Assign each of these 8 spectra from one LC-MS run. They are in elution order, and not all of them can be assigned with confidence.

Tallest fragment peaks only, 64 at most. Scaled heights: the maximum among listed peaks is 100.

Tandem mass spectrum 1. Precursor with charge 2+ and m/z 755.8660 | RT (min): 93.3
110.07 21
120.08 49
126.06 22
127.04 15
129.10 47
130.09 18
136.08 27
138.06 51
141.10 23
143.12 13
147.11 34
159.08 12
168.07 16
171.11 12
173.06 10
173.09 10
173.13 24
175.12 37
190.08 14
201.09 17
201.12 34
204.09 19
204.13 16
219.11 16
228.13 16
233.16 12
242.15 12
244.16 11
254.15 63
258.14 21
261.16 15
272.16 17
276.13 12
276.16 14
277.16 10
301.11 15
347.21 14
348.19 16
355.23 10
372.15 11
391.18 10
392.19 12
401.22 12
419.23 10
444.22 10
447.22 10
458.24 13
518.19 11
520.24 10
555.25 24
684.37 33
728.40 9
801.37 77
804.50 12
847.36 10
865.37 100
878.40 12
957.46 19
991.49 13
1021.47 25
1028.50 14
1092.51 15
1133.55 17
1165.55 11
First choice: ASLFAGVPTM(ox)GDSNK - highly likely, 90% or ASLFAGVP(ox)TMGDSNK - less likely, 10%
Modified residues: oxidation on M10 | Precursor mass error: +2.7 ppm | Share of listed intensity explained: 46% | Source protein: Surfeit locus protein 4 homolog (sft-4, Q18864) | Neutral mass: 1509.717 Da | Stretches of unproven order: A1-S2, G6-V7, P8-M10, G11-D12
Annotation (best match):
110.07 21 unassigned
120.08 49 imm F
126.06 22 unassigned
127.04 15 unassigned
129.10 47 y1-H2O
130.09 18 y1-NH3
136.08 27 unassigned
138.06 51 unassigned
141.10 23 unassigned
143.12 13 unassigned
147.11 34 y1
159.08 12 b2
168.07 16 unassigned
171.11 12 unassigned
173.06 10 unassigned
173.09 10 unassigned
173.13 24 unassigned
175.12 37 unassigned
190.08 14 unassigned
201.09 17 unassigned
201.12 34 unassigned
204.09 19 unassigned
204.13 16 unassigned
219.11 16 unassigned
228.13 16 int. AGV
233.16 12 unassigned
242.15 12 unassigned
244.16 11 a3
254.15 63 b3-H2O
258.14 21 unassigned
261.16 15 y2
272.16 17 b3
276.13 12 int. FAG
276.16 14 unassigned
277.16 10 unassigned
301.11 15 unassigned
347.21 14 unassigned
348.19 16 y3
355.23 10 unassigned
372.15 11 unassigned
391.18 10 unassigned
392.19 12 unassigned
401.22 12 b4-H2O
419.23 10 b4
444.22 10 unassigned
447.22 10 unassigned
458.24 13 unassigned
518.19 11 int. PTM(ox)GD
520.24 10 y5
555.25 24 unassigned
684.37 33 unassigned
728.40 9 unassigned
801.37 77 y8-CH4SO
804.50 12 unassigned
847.36 10 y8-H2O
865.37 100 y8
878.40 12 unassigned
957.46 19 unassigned
991.49 13 b10
1021.47 25 y10
1028.50 14 y11-CH4SO
1092.51 15 y11
1133.55 17 unassigned
1165.55 11 unassigned

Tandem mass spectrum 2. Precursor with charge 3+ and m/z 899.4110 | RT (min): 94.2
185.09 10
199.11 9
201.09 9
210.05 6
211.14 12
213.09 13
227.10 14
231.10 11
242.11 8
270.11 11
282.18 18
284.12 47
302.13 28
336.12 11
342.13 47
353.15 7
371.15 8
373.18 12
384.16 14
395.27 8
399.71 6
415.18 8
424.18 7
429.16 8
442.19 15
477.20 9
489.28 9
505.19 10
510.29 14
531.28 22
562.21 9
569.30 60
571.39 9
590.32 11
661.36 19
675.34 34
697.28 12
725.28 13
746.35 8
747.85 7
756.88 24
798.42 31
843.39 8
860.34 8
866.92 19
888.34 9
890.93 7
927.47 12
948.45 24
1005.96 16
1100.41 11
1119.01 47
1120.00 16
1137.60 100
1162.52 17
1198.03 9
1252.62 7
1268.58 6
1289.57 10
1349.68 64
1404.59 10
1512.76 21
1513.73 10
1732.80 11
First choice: ATEASPEDYGYYPDPLEHATGREK - almost certain, 99%
Modified residues: none | Precursor mass error: +2.7 ppm | Share of listed intensity explained: 76% | Source protein: COX5B-domain-containing protein (cox-5b, P90849) | Neutral mass: 2695.211 Da | Specificity: one end was not made by the enzyme | Stretches of unproven order: A1-E3, P6-E7, G10-Y11, P15-L16, G21-K24
Annotation:
185.09 10 int. SP
199.11 9 int. PE-CO
201.09 9 int. EA
210.05 6 unassigned
211.14 12 int. PL
213.09 13 int. PD
227.10 14 int. PE
231.10 11 int. TE
242.11 8 unassigned
270.11 11 unassigned
282.18 18 unassigned
284.12 47 b3-H2O
302.13 28 b3
336.12 11 int. DYG
342.13 47 int. PED
353.15 7 unassigned
371.15 8 unassigned
373.18 12 b4
384.16 14 int. YGY
395.27 8 unassigned
399.71 6 y7++
415.18 8 unassigned
424.18 7 int. YYP
429.16 8 int. SPED
442.19 15 b5-H2O
477.20 9 unassigned
489.28 9 y4
505.19 10 int. PEDY
510.29 14 unassigned
531.28 22 unassigned
562.21 9 int. PEDYG
569.30 60 y10++
571.39 9 unassigned
590.32 11 y5
661.36 19 y6
675.34 34 y12++
697.28 12 unassigned
725.28 13 int. PEDYGY
746.35 8 unassigned
747.85 7 unassigned
756.88 24 y13++
798.42 31 y7
843.39 8 unassigned
860.34 8 unassigned
866.92 19 y15++
888.34 9 unassigned
890.93 7 unassigned
927.47 12 y8
948.45 24 y16++
1005.96 16 y17++
1100.41 11 unassigned
1119.01 47 y19++
1120.00 16 unassigned
1137.60 100 y10
1162.52 17 y20++
1198.03 9 y21++
1252.62 7 y11
1268.58 6 unassigned
1289.57 10 unassigned
1349.68 64 y12
1404.59 10 unassigned
1512.76 21 y13
1513.73 10 unassigned
1732.80 11 unassigned

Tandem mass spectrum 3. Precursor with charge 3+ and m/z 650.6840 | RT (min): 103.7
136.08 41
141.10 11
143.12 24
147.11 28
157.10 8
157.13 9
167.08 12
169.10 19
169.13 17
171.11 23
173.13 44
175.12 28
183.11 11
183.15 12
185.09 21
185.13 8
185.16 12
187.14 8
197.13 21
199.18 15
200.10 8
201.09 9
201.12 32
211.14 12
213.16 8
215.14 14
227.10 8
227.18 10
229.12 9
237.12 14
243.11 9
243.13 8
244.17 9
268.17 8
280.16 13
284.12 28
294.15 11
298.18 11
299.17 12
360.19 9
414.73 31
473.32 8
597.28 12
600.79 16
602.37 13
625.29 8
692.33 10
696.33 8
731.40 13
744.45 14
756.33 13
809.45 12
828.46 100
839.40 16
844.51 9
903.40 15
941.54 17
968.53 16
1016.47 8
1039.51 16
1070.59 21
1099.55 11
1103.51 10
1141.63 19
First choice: VAQNPADLAELPEEK(cam)IR - more likely than not, 75% or other - less likely, 25%
Neutral mass: 1949.030 Da
Annotation:
136.08 41 unassigned
141.10 11 unassigned
143.12 24 a2
147.11 28 unassigned
157.10 8 unassigned
157.13 9 unassigned
167.08 12 unassigned
169.10 19 unassigned
169.13 17 unassigned
171.11 23 b2
173.13 44 unassigned
175.12 28 y1
183.11 11 unassigned
183.15 12 unassigned
185.09 21 unassigned
185.13 8 unassigned
185.16 12 unassigned
187.14 8 unassigned
197.13 21 unassigned
199.18 15 unassigned
200.10 8 unassigned
201.09 9 unassigned
201.12 32 unassigned
211.14 12 unassigned
213.16 8 unassigned
215.14 14 unassigned
227.10 8 unassigned
227.18 10 unassigned
229.12 9 unassigned
237.12 14 unassigned
243.11 9 unassigned
243.13 8 unassigned
244.17 9 unassigned
268.17 8 unassigned
280.16 13 unassigned
284.12 28 int. PAD
294.15 11 unassigned
298.18 11 unassigned
299.17 12 b3
360.19 9 unassigned
414.73 31 y6++
473.32 8 y3
597.28 12 int. PADLAE
600.79 16 unassigned
602.37 13 y4
625.29 8 unassigned
692.33 10 unassigned
696.33 8 b7
731.40 13 y5
744.45 14 unassigned
756.33 13 unassigned
809.45 12 unassigned
828.46 100 y6
839.40 16 unassigned
844.51 9 unassigned
903.40 15 unassigned
941.54 17 y7
968.53 16 unassigned
1016.47 8 unassigned
1039.51 16 unassigned
1070.59 21 y8
1099.55 11 unassigned
1103.51 10 unassigned
1141.63 19 y9

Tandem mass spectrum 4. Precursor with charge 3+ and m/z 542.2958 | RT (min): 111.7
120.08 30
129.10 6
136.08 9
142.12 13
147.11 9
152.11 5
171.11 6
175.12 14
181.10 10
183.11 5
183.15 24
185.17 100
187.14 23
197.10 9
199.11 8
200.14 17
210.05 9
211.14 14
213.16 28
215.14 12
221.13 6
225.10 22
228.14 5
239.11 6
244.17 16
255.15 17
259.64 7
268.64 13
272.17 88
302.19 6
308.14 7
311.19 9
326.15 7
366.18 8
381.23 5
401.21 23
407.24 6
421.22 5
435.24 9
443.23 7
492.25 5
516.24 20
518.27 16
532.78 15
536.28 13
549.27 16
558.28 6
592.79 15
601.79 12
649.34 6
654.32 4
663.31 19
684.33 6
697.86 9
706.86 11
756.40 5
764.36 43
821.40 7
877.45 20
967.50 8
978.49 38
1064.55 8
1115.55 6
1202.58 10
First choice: VLPLSHTITFDEPR - almost certain, 99%
Modified residues: none | Precursor mass error: +2.2 ppm | Share of listed intensity explained: 72% | Source protein: Large ribosomal subunit protein eL13 (rpl-13, P91128) | Neutral mass: 1623.866 Da | Specificity: one end was not made by the enzyme | Stretches of unproven order: V1-L2, P3-L4
Annotation:
120.08 30 imm F
129.10 6 unassigned
136.08 9 unassigned
142.12 13 unassigned
147.11 9 unassigned
152.11 5 unassigned
171.11 6 unassigned
175.12 14 y1
181.10 10 unassigned
183.11 5 unassigned
183.15 24 int. LP-CO
185.17 100 a2
187.14 23 int. TI-CO
197.10 9 int. SH-CO
199.11 8 unassigned
200.14 17 unassigned
210.05 9 unassigned
211.14 14 int. LP
213.16 28 b2
215.14 12 int. TI
221.13 6 unassigned
225.10 22 int. SH
228.14 5 unassigned
239.11 6 int. HT
244.17 16 unassigned
255.15 17 y2-NH3
259.64 7 unassigned
268.64 13 unassigned
272.17 88 y2
302.19 6 unassigned
308.14 7 int. SHT-H2O
311.19 9 unassigned
326.15 7 int. SHT
366.18 8 unassigned
381.23 5 unassigned
401.21 23 y3
407.24 6 unassigned
421.22 5 unassigned
435.24 9 int. PLSH
443.23 7 unassigned
492.25 5 unassigned
516.24 20 y4
518.27 16 unassigned
532.78 15 unassigned
536.28 13 precursor-H2O+++
549.27 16 y9-H2O++
558.28 6 y9++
592.79 15 y10-H2O++
601.79 12 y10++
649.34 6 y11-H2O++
654.32 4 unassigned
663.31 19 y5
684.33 6 unassigned
697.86 9 y12-H2O++
706.86 11 y12++
756.40 5 unassigned
764.36 43 y6
821.40 7 unassigned
877.45 20 y7
967.50 8 unassigned
978.49 38 y8
1064.55 8 unassigned
1115.55 6 y9
1202.58 10 y10

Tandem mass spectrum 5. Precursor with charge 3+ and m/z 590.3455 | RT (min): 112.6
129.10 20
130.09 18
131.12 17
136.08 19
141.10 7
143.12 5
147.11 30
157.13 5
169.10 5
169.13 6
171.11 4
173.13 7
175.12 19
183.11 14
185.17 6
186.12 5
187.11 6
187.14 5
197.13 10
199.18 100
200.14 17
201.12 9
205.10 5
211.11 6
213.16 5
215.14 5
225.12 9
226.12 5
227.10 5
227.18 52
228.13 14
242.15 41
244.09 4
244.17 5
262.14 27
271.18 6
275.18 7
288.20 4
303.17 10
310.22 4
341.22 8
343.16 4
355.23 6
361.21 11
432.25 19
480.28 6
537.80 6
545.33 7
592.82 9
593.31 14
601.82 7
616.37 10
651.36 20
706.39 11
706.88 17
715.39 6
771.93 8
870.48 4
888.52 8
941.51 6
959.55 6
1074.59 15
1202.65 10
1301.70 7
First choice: LLLQVQDASK(cam)AIAVDK - more likely than not, 75% or other - less likely, 25%
Neutral mass: 1768.015 Da
Annotation:
129.10 20 y1-H2O
130.09 18 y1-NH3
131.12 17 unassigned
136.08 19 unassigned
141.10 7 unassigned
143.12 5 int. AV-CO
147.11 30 y1
157.13 5 unassigned
169.10 5 unassigned
169.13 6 unassigned
171.11 4 int. AV
173.13 7 unassigned
175.12 19 unassigned
183.11 14 unassigned
185.17 6 unassigned
186.12 5 unassigned
187.11 6 unassigned
187.14 5 unassigned
197.13 10 unassigned
199.18 100 a2
200.14 17 int. QV-CO
201.12 9 unassigned
205.10 5 unassigned
211.11 6 unassigned
213.16 5 unassigned
215.14 5 unassigned
225.12 9 unassigned
226.12 5 unassigned
227.10 5 unassigned
227.18 52 b2
228.13 14 int. QV
242.15 41 int. LQ
244.09 4 int. QD
244.17 5 unassigned
262.14 27 y2
271.18 6 unassigned
275.18 7 unassigned
288.20 4 unassigned
303.17 10 unassigned
310.22 4 unassigned
341.22 8 int. LQV
343.16 4 int. VQD
355.23 6 int. LLQ
361.21 11 y3
432.25 19 y4
480.28 6 y9++
537.80 6 y10++
545.33 7 y5
592.82 9 y11-H2O++
593.31 14 y11-NH3++
601.82 7 y11++
616.37 10 y6
651.36 20 y12++
706.39 11 y13-H2O++
706.88 17 y13-NH3++
715.39 6 y13++
771.93 8 y14++
870.48 4 unassigned
888.52 8 y8
941.51 6 unassigned
959.55 6 y9
1074.59 15 y10
1202.65 10 y11
1301.70 7 y12

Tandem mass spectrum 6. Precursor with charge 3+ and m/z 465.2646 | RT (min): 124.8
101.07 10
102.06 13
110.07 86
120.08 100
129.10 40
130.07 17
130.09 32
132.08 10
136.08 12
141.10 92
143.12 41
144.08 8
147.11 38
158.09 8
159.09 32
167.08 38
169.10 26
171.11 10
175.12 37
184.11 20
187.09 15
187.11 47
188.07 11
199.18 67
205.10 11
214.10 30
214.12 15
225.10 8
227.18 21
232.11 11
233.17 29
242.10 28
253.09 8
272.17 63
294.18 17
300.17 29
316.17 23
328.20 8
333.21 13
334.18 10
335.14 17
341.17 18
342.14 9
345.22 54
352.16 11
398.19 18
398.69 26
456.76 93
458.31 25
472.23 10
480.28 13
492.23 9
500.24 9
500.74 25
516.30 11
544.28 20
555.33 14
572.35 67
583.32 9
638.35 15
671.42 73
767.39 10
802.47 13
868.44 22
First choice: LIIWTESAFK(cm)K - more likely than not, 75% or other - less likely, 25%
Neutral mass: 1392.772 Da
Annotation:
101.07 10 unassigned
102.06 13 imm E
110.07 86 unassigned
120.08 100 imm F
129.10 40 y1-H2O
130.07 17 unassigned
130.09 32 y1-NH3
132.08 10 unassigned
136.08 12 unassigned
141.10 92 unassigned
143.12 41 unassigned
144.08 8 unassigned
147.11 38 y1
158.09 8 unassigned
159.09 32 imm W
167.08 38 unassigned
169.10 26 unassigned
171.11 10 unassigned
175.12 37 unassigned
184.11 20 unassigned
187.09 15 unassigned
187.11 47 unassigned
188.07 11 unassigned
199.18 67 a2
205.10 11 unassigned
214.10 30 unassigned
214.12 15 unassigned
225.10 8 unassigned
227.18 21 b2
232.11 11 unassigned
233.17 29 unassigned
242.10 28 unassigned
253.09 8 unassigned
272.17 63 unassigned
294.18 17 unassigned
300.17 29 unassigned
316.17 23 unassigned
328.20 8 unassigned
333.21 13 y2
334.18 10 unassigned
335.14 17 unassigned
341.17 18 unassigned
342.14 9 unassigned
345.22 54 unassigned
352.16 11 unassigned
398.19 18 unassigned
398.69 26 unassigned
456.76 93 unassigned
458.31 25 unassigned
472.23 10 unassigned
480.28 13 y3
492.23 9 unassigned
500.24 9 unassigned
500.74 25 unassigned
516.30 11 unassigned
544.28 20 unassigned
555.33 14 unassigned
572.35 67 unassigned
583.32 9 unassigned
638.35 15 y5
671.42 73 unassigned
767.39 10 y6
802.47 13 unassigned
868.44 22 y7

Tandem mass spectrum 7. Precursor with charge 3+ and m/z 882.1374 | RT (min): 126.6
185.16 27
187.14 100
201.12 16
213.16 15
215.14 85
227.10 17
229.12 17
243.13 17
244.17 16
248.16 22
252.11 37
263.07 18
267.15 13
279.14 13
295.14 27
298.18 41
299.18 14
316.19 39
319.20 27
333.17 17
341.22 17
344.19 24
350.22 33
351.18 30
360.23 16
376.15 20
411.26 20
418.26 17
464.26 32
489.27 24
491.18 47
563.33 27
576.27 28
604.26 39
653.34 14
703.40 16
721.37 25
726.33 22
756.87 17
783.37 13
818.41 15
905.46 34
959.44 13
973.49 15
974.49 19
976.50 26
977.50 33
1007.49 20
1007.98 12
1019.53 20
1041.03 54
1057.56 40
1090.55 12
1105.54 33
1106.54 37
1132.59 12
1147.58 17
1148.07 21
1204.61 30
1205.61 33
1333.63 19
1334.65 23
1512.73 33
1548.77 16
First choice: IVHNVPVDTGRPTDFYSDLVVATK with an M+1 precursor - highly likely, 90%
Modified residues: none | Share of listed intensity explained: 23% | Source protein: Odorant response abnormal protein 4 (odr-4, Q8I7F8) | Neutral mass: 2643.390 Da (M+1 peak) | Stretches of unproven order: I1-V2, P6-D18, L19-V20, T23-K24
Annotation:
185.16 27 a2
187.14 100 unassigned
201.12 16 y4-NH3++
213.16 15 b2
215.14 85 unassigned
227.10 17 unassigned
229.12 17 unassigned
243.13 17 unassigned
244.17 16 unassigned
248.16 22 y2
252.11 37 unassigned
263.07 18 unassigned
267.15 13 unassigned
279.14 13 unassigned
295.14 27 unassigned
298.18 41 unassigned
299.18 14 unassigned
316.19 39 unassigned
319.20 27 y3
333.17 17 unassigned
341.22 17 unassigned
344.19 24 unassigned
350.22 33 b3
351.18 30 int. VHN
360.23 16 unassigned
376.15 20 unassigned
411.26 20 unassigned
418.26 17 y4
464.26 32 b4
489.27 24 y9-H2O++
491.18 47 unassigned
563.33 27 b5
576.27 28 unassigned
604.26 39 unassigned
653.34 14 unassigned
703.40 16 unassigned
721.37 25 unassigned
726.33 22 unassigned
756.87 17 unassigned
783.37 13 unassigned
818.41 15 unassigned
905.46 34 unassigned
959.44 13 unassigned
973.49 15 unassigned
974.49 19 unassigned
976.50 26 unassigned
977.50 33 unassigned
1007.49 20 b18++
1007.98 12 unassigned
1019.53 20 unassigned
1041.03 54 y19++
1057.56 40 unassigned
1090.55 12 y20++
1105.54 33 unassigned
1106.54 37 unassigned
1132.59 12 unassigned
1147.58 17 y21++
1148.07 21 unassigned
1204.61 30 unassigned
1205.61 33 unassigned
1333.63 19 unassigned
1334.65 23 unassigned
1512.73 33 unassigned
1548.77 16 unassigned

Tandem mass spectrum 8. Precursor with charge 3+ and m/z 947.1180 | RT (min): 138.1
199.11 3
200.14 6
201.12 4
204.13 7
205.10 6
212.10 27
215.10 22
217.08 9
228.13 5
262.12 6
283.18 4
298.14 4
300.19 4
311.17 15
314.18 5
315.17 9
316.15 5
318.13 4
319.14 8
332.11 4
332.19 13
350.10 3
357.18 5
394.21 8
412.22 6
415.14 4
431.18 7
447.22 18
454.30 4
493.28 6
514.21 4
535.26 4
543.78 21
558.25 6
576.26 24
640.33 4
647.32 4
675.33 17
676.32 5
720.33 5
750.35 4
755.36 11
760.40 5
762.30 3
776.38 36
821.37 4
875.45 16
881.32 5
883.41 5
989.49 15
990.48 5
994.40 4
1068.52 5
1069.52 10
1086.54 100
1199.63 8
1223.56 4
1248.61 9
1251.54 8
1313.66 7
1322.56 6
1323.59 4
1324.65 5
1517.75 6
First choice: VDTDTSDM(ox)LK(cm)AAGFNLPNVTVEDQGK - more likely than not, 70% or other - less likely, 30%
Neutral mass: 2838.332 Da
Annotation:
199.11 3 unassigned
200.14 6 int. NL-CO
201.12 4 int. VT
204.13 7 y2
205.10 6 int. GF
212.10 27 int. PN
215.10 22 b2
217.08 9 int. DT
228.13 5 int. NL
262.12 6 int. FN
283.18 4 unassigned
298.14 4 b3-H2O
300.19 4 int. LK(cm)
311.17 15 int. PNV
314.18 5 y3-H2O
315.17 9 y3-NH3
316.15 5 b3
318.13 4 int. TDT
319.14 8 int. GFN
332.11 4 int. DTD
332.19 13 y3
350.10 3 int. SDM(ox)
357.18 5 unassigned
394.21 8 unassigned
412.22 6 int. PNVT
415.14 4 unassigned
431.18 7 b4
447.22 18 y4
454.30 4 unassigned
493.28 6 unassigned
514.21 4 b5-H2O
535.26 4 y10-NH3++
543.78 21 y10++
558.25 6 y5-H2O
576.26 24 y5
640.33 4 int. PNVTVE
647.32 4 unassigned
675.33 17 y6
676.32 5 unassigned
720.33 5 unassigned
750.35 4 unassigned
755.36 11 unassigned
760.40 5 unassigned
762.30 3 unassigned
776.38 36 y7
821.37 4 unassigned
875.45 16 y8
881.32 5 b8
883.41 5 unassigned
989.49 15 y9
990.48 5 unassigned
994.40 4 b9
1068.52 5 y10-H2O
1069.52 10 y10-NH3
1086.54 100 y10
1199.63 8 y11
1223.56 4 unassigned
1248.61 9 unassigned
1251.54 8 b11
1313.66 7 unassigned
1322.56 6 unassigned
1323.59 4 unassigned
1324.65 5 unassigned
1517.75 6 y14

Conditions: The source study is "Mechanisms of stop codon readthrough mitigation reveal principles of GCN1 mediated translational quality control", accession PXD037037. The study's record names Caenorhabditis elegans and Homo sapiens. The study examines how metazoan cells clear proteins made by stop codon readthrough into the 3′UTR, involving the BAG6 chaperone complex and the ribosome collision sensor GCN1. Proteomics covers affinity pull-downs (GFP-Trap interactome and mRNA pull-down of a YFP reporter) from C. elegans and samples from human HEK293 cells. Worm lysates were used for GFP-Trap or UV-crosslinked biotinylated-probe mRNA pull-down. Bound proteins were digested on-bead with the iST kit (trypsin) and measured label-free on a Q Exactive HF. The peptides come from proteins digested with trypsin. Spectra were acquired by HCD fragmentation; the instrument was Q Exactive HF.